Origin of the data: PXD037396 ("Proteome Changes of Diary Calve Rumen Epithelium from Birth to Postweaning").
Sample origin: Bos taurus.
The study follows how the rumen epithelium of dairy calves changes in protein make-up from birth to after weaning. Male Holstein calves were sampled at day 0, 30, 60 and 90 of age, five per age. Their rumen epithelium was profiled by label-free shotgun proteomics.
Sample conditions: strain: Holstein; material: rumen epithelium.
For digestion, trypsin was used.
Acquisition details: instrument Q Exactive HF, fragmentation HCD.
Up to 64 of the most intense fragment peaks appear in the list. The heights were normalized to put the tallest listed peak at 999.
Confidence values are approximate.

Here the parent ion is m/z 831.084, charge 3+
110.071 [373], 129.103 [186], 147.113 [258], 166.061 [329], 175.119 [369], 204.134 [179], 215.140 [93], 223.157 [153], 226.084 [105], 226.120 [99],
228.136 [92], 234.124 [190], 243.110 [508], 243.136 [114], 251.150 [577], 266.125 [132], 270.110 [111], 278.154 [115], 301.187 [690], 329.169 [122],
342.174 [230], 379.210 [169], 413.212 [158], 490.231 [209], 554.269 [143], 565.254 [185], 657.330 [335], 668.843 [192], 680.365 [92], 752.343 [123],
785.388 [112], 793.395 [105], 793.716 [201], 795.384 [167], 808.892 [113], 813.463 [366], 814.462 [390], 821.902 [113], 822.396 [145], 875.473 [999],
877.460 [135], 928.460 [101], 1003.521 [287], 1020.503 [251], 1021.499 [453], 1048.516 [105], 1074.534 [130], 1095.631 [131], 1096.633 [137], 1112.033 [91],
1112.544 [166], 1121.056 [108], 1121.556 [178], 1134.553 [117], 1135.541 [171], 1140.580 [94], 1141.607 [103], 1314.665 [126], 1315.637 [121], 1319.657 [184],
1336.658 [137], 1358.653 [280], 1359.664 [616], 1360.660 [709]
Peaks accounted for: 175.119 = y1, 875.473 = y8, 1003.521 = y9, 1140.580 = y10, 1314.665 = y12, 928.460 = y17 2+, 1121.056 = y20 2+, 251.150 = b2, 379.210 = b3, 808.892 = b14 2+, 1048.516 = y19-NH3 2+, 1112.033 = y20-H2O 2+, 1112.544 = y20-NH3 2+, 490.231 = b4-NH3, 223.157 = a2, 110.071 = H immonium, 1121.556 = y20 2+ 13C
Sequences that fit: {"IHQQELEEGISSHQPSFAALNR": 0.90}
Formula: C107H167N33O36
Calculated mass: 2490.2251 Da
Protein match: Utrophin (UTRN, A0AAA9TJR2)
Protein's organism: Bos taurus
Residues the ladder does not order: I1-H2, Q4-E5, L6-I10, P15-N21